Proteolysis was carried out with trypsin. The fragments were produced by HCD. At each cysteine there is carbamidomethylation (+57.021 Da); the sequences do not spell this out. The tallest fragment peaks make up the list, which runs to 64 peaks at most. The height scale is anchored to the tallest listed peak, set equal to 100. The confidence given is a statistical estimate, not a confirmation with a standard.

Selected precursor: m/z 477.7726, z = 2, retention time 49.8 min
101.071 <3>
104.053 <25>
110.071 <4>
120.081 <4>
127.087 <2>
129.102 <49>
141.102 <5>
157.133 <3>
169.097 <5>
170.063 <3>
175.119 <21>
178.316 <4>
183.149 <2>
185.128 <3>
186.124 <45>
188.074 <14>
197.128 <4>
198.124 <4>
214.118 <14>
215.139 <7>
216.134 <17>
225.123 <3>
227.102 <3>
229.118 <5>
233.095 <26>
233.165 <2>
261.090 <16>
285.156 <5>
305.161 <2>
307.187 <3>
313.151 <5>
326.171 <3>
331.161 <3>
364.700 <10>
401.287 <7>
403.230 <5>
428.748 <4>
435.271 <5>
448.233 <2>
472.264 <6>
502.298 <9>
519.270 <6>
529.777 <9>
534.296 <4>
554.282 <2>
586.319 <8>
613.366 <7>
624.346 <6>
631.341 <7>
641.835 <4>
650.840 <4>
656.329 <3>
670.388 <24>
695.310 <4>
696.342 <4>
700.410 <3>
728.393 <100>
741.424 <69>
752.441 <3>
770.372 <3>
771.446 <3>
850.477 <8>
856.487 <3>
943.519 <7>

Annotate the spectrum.
175.119 = y1, 186.124 = a2, 214.118 = b2, 285.156 = b3, 307.187 = y5^2, 326.171 = int(PDL), 401.287 = y3, 613.366 = y5, 670.388 = y6, 741.424 = y7

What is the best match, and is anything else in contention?
NVAGPDLLR, 99%
Looks chimeric with: GCAQRPQDLLNHACLR [z=4] - 448.233 = y3, 519.270 = y4, 656.329 = y5, 770.372 = y6